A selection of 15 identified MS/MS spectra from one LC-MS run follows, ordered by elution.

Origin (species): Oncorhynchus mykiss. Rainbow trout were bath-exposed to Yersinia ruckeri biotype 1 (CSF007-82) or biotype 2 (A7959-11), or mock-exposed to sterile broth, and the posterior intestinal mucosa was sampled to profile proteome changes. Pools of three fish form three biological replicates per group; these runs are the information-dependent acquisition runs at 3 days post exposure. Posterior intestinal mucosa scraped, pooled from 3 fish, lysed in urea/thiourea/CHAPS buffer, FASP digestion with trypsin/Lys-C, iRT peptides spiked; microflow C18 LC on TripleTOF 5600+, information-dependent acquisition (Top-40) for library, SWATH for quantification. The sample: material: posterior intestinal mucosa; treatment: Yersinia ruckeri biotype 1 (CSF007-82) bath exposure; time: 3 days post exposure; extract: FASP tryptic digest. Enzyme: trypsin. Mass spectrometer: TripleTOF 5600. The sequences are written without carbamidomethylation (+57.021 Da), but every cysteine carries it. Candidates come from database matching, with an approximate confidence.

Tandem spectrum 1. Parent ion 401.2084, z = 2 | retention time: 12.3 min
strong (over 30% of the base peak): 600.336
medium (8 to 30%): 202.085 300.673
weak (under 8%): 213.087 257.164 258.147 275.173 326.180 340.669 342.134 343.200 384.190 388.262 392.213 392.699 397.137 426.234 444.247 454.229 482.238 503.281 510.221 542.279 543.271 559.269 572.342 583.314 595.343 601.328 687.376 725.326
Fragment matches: b2 202.085 | internal PD 213.087 | y2-18 257.164 | y2-17 258.147 | y2 275.173 | y5^2 300.673 | y3 388.262 | prec-18^2 392.213 | prec-17^2 392.699 | b4-17 397.137 | internal PDIQ 454.229 | y4 503.281 | b5-17 510.221 | y5-17 583.314 | y5 600.336
Proposed sequence: SNPDIQK, probability 0.95
Mods: none; Precursor mass error: -0.7 ppm; Share of listed intensity explained: 82%; Cleavages seen: 4 of 6; Stretches of unproven order: S1-N2, Q6-K7

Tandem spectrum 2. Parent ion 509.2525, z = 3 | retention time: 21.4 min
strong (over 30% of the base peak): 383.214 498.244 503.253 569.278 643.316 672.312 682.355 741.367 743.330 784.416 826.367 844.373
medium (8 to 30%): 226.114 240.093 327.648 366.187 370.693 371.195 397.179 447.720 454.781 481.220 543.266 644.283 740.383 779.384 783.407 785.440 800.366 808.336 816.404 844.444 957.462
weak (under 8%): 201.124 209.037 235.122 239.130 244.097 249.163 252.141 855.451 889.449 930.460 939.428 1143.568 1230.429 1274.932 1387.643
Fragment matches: b5-18^2 327.648 | y3-17 366.187 | y3 383.214 | b3-17 397.179 | y4-17 481.220 | y4 498.244 | y5 569.278 | y6 682.355 | b6 743.330 | y7 783.407 | b7-18 826.367 | b7 844.373 | b8 957.462
Proposed sequence: EQREEATLADAHR, probability 0.90
Mods: none; Precursor mass error: +5.0 ppm; Share of listed intensity explained: 50%; Cleavages seen: 5 of 12; Stretches of unproven order: E1-A6, A11-R13

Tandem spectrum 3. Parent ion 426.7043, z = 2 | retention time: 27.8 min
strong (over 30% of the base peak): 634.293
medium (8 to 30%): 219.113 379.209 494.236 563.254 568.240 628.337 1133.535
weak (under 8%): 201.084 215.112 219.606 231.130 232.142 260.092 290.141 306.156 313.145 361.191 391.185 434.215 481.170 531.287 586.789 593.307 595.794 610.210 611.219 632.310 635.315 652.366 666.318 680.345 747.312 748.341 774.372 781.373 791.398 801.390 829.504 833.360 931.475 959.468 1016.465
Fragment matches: internal AE 201.084 | b2 219.113 | y2 306.156 | y6^2 391.185 | y3 434.215 | y4 563.254 | y5 634.293 | y6 781.373
Proposed sequence: AFAEQMR, probability 0.99
Mods: none; Precursor mass error: -2.3 ppm; Share of listed intensity explained: 49%; Cleavages seen: 5 of 6; Stretches of unproven order: M6-R7

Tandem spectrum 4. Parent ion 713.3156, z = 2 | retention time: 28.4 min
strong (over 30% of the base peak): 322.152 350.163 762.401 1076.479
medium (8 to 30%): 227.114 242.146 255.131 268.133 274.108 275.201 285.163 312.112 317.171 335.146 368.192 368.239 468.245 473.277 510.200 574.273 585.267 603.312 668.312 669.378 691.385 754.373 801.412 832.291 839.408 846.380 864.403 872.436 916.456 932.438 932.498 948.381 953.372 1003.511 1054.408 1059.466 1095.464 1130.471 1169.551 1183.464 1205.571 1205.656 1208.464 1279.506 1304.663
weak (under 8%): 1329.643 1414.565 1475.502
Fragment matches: a2 322.152 | y5 473.277 | y7-17 669.378 | y8 801.412 | y9 916.456 | b7 953.372 | b8 1054.408 | y10-17 1059.466 | y10 1076.479 | b10 1208.464 | b11 1279.506
Proposed sequence: YWCDDGRTPGAK, probability 0.99
Mods: only the fixed ones; Precursor mass error: +1.6 ppm; Share of listed intensity explained: 33%; Cleavages seen: 7 of 11; Stretches of unproven order: Y1-W2, D5-R7, P9-G10

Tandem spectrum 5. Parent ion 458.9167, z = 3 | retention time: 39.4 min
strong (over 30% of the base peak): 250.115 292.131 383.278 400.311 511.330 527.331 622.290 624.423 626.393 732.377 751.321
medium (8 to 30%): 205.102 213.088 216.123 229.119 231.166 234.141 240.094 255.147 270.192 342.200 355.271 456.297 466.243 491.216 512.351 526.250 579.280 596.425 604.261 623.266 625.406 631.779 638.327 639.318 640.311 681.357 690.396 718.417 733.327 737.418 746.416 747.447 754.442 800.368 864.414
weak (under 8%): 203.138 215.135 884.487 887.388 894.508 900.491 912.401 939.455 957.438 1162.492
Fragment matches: y2 234.141 | b2 270.192 | b3 383.278 | b4 511.330 | a5 596.425 | y5 622.290 | b5 624.423 | y6-18 733.327 | y6 751.321 | y7 864.414
Proposed sequence: RIIQLEEQMSK, probability 0.99
Mods: none; Precursor mass error: -3.9 ppm; Share of listed intensity explained: 34%; Cleavages seen: 6 of 10; Stretches of unproven order: R1-I2, E7-M9, S10-K11

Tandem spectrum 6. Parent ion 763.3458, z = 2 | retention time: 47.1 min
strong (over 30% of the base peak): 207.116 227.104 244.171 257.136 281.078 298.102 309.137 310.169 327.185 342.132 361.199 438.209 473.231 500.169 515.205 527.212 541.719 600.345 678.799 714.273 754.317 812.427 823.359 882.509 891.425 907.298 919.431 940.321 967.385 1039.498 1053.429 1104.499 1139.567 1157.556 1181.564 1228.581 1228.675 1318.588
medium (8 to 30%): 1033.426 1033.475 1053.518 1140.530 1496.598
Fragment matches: b2 298.102 | y3 473.231 | b4 500.169 | b6 714.273 | y6 812.427 | b9 1053.429 | y9-17 1140.530 | y9 1157.556 | y10 1228.581
Proposed sequence: CHAMVDPELYYK, probability 0.90
Mods: only the fixed ones; Precursor mass error: +1.9 ppm; Share of listed intensity explained: 26%; Cleavages seen: 5 of 11; Stretches of unproven order: C1-H2, V5-D6, P7-L9, Y10-K12

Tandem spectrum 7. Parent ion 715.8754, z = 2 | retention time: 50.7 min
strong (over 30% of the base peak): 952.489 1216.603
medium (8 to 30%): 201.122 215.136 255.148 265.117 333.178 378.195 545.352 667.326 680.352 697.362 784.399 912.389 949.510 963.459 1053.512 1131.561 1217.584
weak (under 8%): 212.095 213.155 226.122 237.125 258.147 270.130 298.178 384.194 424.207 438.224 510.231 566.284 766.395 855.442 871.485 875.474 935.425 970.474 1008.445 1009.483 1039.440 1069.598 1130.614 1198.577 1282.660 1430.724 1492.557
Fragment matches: b2 215.136 | internal YT-28 237.125 | internal YT 265.117 | b3 378.195 | y6-17^2 384.194 | y5-17 680.352 | y5 697.362 | y6-18 766.395 | y6 784.399 | y7 855.442 | y8 952.489 | y10-18 1198.577 | y10 1216.603 | prec 1430.724
Proposed sequence: TIYTPASPVYYR, probability 0.90
Mods: none; Precursor mass error: +8.4 ppm; Share of listed intensity explained: 51%; Cleavages seen: 6 of 11; Stretches of unproven order: T1-I2, P8-R12

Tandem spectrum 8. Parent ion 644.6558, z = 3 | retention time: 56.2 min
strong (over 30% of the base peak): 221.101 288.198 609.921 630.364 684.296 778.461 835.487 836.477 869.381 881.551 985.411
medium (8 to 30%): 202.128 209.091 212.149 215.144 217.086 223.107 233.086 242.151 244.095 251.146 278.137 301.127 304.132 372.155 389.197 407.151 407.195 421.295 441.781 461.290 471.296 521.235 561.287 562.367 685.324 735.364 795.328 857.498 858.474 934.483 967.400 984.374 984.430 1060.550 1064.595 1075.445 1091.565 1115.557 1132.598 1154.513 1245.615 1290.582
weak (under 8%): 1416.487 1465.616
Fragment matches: y3 407.195 | y4 521.235 | b5 562.367 | y5 684.296 | b7 778.461 | y6-17 795.328 | y7 869.381 | y8-17 967.400 | y10 1154.513
Proposed sequence: VVIHLTDGLDGQYNEMK, probability 0.90
Mods: none; Precursor mass error: -0.2 ppm; Share of listed intensity explained: 23%; Cleavages seen: 6 of 16; Stretches of unproven order: V1-L5, T6-D7, G8-D10, G11-Q12, E15-K17

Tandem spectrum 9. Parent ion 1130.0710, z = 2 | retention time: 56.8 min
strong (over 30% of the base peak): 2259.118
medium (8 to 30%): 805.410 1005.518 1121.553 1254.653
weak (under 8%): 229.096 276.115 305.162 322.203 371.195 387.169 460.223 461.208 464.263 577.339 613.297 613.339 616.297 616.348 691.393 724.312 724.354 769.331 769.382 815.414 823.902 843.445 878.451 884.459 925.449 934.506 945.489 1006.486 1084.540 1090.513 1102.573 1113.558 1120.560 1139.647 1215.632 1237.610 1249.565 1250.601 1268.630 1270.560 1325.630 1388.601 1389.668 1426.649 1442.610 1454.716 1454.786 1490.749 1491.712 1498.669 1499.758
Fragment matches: y2-17 305.162 | b3 371.195 | y4 464.263 | y5 577.339 | y11-18^2 616.297 | y6 691.393 | y14-17^2 815.414 | y14^2 823.902 | b16-17^2 925.449 | y9 1005.518 | y10 1120.560 | prec-17^2 1121.553 | b10-17 1237.610 | y11 1249.565 | b10 1254.653 | b12 1454.716
Proposed sequence: LQEEILQREDAENNLAAFR, probability 0.99
Mods: none; Precursor mass error: -0.7 ppm; Share of listed intensity explained: 31%; Cleavages seen: 9 of 18; Stretches of unproven order: L1-E3, E4-I5, L6-R8, A11-E12, A16-R19

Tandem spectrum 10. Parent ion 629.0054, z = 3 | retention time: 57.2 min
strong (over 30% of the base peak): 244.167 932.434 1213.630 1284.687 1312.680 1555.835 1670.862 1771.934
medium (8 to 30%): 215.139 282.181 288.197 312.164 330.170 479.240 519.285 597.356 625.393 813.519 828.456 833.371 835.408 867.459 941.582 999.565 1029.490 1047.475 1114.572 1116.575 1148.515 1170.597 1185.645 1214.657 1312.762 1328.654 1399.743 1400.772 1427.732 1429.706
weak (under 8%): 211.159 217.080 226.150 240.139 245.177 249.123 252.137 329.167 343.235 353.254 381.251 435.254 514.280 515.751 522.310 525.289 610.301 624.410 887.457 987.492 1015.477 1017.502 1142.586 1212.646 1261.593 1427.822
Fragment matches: b2 215.139 | y2 244.167 | internal PIA 282.181 | b3 330.170 | y3 343.235 | internal VPIA 381.251 | y14^3 519.285 | y6 624.410 | b9-18 1015.477 | b11 1261.593 | y14 1555.835 | y15 1670.862 | y16 1771.934
Proposed sequence: ITDPSESRFEVPIAVPK, probability 0.90
Mods: none; Precursor mass error: -2.6 ppm; Share of listed intensity explained: 40%; Cleavages seen: 6 of 16; Stretches of unproven order: P4-V11, P12-A14, P16-K17

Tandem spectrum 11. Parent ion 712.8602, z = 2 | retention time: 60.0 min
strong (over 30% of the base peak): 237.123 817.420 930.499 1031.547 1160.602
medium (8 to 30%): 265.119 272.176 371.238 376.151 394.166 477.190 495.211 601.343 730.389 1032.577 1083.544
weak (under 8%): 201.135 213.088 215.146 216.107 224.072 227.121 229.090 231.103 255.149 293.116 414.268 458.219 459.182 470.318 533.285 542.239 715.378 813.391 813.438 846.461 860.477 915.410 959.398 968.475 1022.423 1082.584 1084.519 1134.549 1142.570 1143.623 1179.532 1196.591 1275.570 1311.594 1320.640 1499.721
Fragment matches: a2 237.123 | y2-17 255.149 | b2 265.119 | y2 272.176 | y3 371.238 | b3-18 376.151 | b3 394.166 | y4 470.318 | b4-18 477.190 | b4 495.211 | y5 601.343 | y6 730.389 | y7 817.420 | y8 930.499 | y9 1031.547 | y10-18 1142.570 | y10 1160.602
Proposed sequence: TYETLSEMVVPR, probability 0.99
Mods: none; Precursor mass error: +2.9 ppm; Share of listed intensity explained: 72%; Cleavages seen: 9 of 11; Stretches of unproven order: T1-Y2, P11-R12

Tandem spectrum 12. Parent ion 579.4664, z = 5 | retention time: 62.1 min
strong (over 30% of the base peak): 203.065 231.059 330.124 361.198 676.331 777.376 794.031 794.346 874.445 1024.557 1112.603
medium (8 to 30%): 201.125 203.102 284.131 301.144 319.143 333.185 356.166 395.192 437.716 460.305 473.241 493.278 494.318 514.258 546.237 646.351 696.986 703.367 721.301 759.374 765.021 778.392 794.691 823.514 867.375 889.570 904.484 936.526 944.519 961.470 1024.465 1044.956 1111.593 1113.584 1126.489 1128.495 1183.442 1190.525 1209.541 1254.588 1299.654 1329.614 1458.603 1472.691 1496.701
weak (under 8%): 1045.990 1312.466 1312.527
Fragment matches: a2 203.065 | b2 231.059 | b3 330.124 | b5 514.258 | y17^3 696.986 | y12-17^2 721.301 | y19^3 765.021 | y20^3 794.031 | y14^2 867.375 | y17^2 1044.956 | y9 1128.495 | y20^2 1190.525 | y11-17 1312.527 | y12 1458.603
Proposed sequence: DDVALSGFAHFFKENSDEEREHADK, probability 0.90
Mods: none; Precursor mass error: +0.2 ppm; Share of listed intensity explained: 29%; Cleavages seen: 8 of 24; Stretches of unproven order: A4-L5, G7-F8, A9-F11, F12-K13, E14-S16, D17-K25

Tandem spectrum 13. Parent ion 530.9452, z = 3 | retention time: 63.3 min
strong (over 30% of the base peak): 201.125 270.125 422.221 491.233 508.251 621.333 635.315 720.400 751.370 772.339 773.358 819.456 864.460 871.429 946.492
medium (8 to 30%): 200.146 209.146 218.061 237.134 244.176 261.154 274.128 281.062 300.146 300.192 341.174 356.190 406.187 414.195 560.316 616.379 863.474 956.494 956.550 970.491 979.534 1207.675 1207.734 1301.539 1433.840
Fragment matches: a2 270.125 | y4-17 491.233 | y4 508.251 | y5 621.333 | y6 720.400 | b6 772.339 | b7 871.429 | y8 956.550 | b8 970.491
Proposed sequence: (pyro)-QWISHHVVIFGER, probability 0.90
Mods: cyclisation to pyroglutamate on the N-terminus; Precursor mass error: +2.2 ppm; Share of listed intensity explained: 38%; Cleavages seen: 5 of 12; Stretches of unproven order: Q1-H5, F10-R13

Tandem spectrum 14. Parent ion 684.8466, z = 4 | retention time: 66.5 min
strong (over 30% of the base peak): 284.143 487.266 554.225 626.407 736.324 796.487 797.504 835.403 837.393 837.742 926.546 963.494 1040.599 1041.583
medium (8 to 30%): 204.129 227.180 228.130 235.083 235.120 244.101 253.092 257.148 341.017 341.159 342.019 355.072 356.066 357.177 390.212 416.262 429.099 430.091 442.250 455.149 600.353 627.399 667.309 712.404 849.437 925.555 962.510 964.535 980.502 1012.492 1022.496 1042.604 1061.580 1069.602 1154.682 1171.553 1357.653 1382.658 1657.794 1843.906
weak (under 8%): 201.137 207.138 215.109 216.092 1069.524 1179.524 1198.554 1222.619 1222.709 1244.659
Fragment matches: b2 227.180 | internal PWG 341.159 | y3 390.212 | internal DDHS 455.149 | y4 487.266 | y5 600.353 | y21^3 837.393 | y7-17 849.437 | b9-18 962.510 | y8 963.494 | b9 980.502 | y17^2 1022.496 | b10-18 1061.580 | y10 1222.619 | y11 1382.658 | y13 1657.794 | y15 1843.906
Proposed sequence: LIVDDHSISVFQCMKPHEIPWGK, probability 0.99
Mods: only the fixed ones; Precursor mass error: +0.3 ppm; Share of listed intensity explained: 30%; Cleavages seen: 11 of 22; Stretches of unproven order: V3-H6, S7-I8, F11-Q12, M14-K15, P16-E18, W21-K23

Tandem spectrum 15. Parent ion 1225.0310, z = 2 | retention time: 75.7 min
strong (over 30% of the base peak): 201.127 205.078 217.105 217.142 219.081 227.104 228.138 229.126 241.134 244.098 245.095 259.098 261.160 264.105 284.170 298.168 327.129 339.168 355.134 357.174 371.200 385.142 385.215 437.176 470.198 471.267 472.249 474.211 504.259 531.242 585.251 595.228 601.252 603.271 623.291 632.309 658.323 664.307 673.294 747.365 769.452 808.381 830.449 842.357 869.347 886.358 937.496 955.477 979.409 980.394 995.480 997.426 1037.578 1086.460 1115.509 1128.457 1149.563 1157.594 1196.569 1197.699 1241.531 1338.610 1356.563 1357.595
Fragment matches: b2 259.098 | y2 264.105 | b3-18 355.134 | y4-17 474.211 | b5 601.252 | b7 869.347 | b8-18 979.409 | b8-17 980.394 | b8 997.426 | b9 1128.457 | b10 1241.531 | b11 1356.563
Proposed sequence: EENLDMHQMLDQTLMELNNM, probability 0.90
Mods: none; Precursor mass error: +1.8 ppm; Share of listed intensity explained: 24%; Cleavages seen: 8 of 19; Stretches of unproven order: N3-D5, M6-H7, Q12-N18, N19-M20